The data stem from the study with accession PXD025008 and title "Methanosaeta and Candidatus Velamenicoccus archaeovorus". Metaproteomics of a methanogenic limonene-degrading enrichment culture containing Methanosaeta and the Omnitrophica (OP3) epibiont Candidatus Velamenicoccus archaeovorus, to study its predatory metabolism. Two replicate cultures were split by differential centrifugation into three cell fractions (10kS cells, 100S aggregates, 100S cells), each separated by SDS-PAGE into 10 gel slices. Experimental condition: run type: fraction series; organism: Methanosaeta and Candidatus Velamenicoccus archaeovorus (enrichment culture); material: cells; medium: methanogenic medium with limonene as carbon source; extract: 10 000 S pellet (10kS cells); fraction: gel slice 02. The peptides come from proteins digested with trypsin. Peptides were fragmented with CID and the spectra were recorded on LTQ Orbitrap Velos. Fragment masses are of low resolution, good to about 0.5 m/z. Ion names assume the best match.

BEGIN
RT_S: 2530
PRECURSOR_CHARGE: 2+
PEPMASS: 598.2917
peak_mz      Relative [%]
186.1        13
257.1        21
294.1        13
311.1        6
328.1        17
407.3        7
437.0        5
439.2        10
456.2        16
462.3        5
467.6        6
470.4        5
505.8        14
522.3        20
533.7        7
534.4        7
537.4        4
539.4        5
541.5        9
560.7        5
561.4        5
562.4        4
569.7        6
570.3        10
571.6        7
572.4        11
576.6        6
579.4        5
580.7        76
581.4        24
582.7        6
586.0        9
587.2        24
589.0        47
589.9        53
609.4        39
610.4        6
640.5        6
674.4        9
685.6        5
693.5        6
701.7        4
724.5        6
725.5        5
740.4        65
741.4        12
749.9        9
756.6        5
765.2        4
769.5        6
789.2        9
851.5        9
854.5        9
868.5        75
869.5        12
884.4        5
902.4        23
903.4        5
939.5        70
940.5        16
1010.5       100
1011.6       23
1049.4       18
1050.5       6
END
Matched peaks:
| m/z | ion |
|---|---|
| 294.1 | y2 +FK |
| 407.3 | y3 +I |
| 522.3 | y4 +D |
| 609.4 | y5 +S |
| 740.4 | y6 +M |
| 868.5 | y7 +Q |
| 939.5 | y8 +A |
| 470.4 | y8 2+ |
| 1010.5 | y9 +A |
| 505.8 | y9 2+ |
| 186.1 | b2 +GQ |
| 257.1 | b3 +A |
| 328.1 | b4 +A |
| 456.2 | b5 +Q |
| 587.2 | b6 +M |
| 674.4 | b7 +S |
| 789.2 | b8 +D |
| 902.4 | b9 +I |
| 1049.4 | b10 +F |
| 311.1 | b4-NH3 |
| 439.2 | b5-NH3 |
| 884.4 | b9-H2O |
| 589.0 | p-H2O 2+ |
| 610.4 | y5 isotope |
| 741.4 | y6 isotope |
| 869.5 | y7 isotope |
| 903.4 | b9 isotope |
| 940.5 | y8 isotope |
| 1011.6 | y9 isotope |
| 1050.5 | b10 isotope |
Proposed sequence: GQAAQMSDIFK (confidence 99%)
Modifications: none
Elemental formula: C51H82N14O17S
Monoisotopic mass: 1194.5703 Da
Matched intensity: 67%
Stretches of unproven order: G1-Q2